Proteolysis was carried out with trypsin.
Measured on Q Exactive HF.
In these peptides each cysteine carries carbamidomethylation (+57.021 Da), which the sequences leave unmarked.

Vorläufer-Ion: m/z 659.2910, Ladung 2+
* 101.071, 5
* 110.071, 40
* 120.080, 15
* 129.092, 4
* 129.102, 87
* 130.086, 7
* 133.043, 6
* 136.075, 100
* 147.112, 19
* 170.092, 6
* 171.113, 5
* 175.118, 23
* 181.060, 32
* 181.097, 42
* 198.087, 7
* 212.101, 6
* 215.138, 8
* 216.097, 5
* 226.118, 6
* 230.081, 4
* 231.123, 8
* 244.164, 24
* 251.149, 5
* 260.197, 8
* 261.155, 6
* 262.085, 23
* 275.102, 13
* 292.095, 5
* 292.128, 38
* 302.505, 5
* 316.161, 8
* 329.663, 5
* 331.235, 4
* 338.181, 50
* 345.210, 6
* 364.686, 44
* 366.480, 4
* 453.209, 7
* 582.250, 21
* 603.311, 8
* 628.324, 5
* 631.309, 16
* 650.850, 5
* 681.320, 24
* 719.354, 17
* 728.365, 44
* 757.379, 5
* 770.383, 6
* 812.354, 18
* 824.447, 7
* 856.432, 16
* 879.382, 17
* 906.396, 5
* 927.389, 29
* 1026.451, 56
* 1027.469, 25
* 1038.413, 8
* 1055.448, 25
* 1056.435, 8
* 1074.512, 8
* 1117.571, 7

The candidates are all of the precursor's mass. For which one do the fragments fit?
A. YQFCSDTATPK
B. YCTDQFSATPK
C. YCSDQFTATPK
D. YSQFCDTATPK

Answer: A

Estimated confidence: very strong
Fragment ions:
| m/z | ion |
|---|---|
| 136.075 | immonium Y |
| 129.102 | y1-H2O |
| 1026.451 | y9 |
| 292.128 | b2 |
| 244.164 | y2 |
| 147.112 | y1 |
| 719.354 | y7 |
| 879.382 | y8 |
| 120.080 | immonium F |
| 275.102 | b2-NH3 |
| 130.086 | y1-NH3 |
| 133.043 | immonium C(cam) |
| 345.210 | y3 |
| 101.071 | immonium Q |